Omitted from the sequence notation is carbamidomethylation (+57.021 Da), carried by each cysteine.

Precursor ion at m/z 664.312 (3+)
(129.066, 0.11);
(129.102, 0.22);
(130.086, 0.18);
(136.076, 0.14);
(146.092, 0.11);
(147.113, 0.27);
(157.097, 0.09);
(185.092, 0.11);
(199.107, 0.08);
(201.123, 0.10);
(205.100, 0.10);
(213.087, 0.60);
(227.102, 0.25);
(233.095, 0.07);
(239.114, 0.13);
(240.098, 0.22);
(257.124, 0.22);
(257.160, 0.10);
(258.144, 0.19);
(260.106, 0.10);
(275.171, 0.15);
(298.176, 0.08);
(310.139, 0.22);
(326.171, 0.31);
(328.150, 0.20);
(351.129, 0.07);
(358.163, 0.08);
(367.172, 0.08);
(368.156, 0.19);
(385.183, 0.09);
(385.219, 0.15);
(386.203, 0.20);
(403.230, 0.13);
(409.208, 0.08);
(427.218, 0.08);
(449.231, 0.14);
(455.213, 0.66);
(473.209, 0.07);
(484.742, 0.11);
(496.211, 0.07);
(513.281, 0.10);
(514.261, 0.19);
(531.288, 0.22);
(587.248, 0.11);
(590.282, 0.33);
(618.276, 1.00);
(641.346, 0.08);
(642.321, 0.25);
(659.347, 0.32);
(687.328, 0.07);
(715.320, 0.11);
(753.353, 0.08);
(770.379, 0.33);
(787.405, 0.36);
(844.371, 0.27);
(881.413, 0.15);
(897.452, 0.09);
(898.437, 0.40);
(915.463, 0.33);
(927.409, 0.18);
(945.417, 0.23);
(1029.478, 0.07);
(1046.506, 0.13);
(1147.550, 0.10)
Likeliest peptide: PDIEYPETMQQQQQQK
ID confidence: almost certain, 99%
Chemical formula: C84H131N23O31S; Monoisotopic mass: 1989.9102 Da; Cleavages seen: 13 of 15; Source protein: Glycinin G4 (GY4, P02858); Observed mass: 1989.914 Da; Termini: one end was not made by the enzyme; Order taken from the database: P1-D2, P6-E7
Fragment assignments:
129.102 → y1-H2O
130.086 → y1-NH3
136.076 → Imm-Y
147.113 → y1
185.092 → a2
199.107 → int. PE-CO
205.100 → int. TM-CO
213.087 → b2
227.102 → int. PE
233.095 → int. TM
257.124 → int. QQ
257.160 → y2-H2O
258.144 → y2-NH3
260.106 → int. MQ
275.171 → y2
298.176 → a3
310.139 → int. PET-H2O
326.171 → b3
328.150 → int. PET
358.163 → int. DIE
385.183 → int. QQQ
385.219 → y3-H2O
386.203 → y3-NH3
403.230 → y3
427.218 → a4
455.213 → b4
513.281 → y4-H2O
514.261 → y4-NH3
531.288 → y4
587.248 → int. PETMQ
590.282 → a5
618.276 → b5
642.321 → y5-NH3
659.347 → y5
687.328 → y11²⁺
770.379 → y6-NH3
787.405 → y6
844.371 → b7
881.413 → y14-NH3²⁺
898.437 → y7-NH3
915.463 → y7
927.409 → b8-H2O
945.417 → b8
1029.478 → y8-NH3
1046.506 → y8
1147.550 → y9

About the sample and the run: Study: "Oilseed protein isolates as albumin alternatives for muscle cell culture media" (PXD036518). Recorded for this sample: organism: Glycine max; material: soybean protein isolate; extract: alkaline extraction, acid precipitation, soluble at pH 7.2, ultrafiltration 3 kDa. Digestion was done with trypsin. The measurements used Orbitrap Exploris 480 as the mass spectrometer and HCD for fragmentation.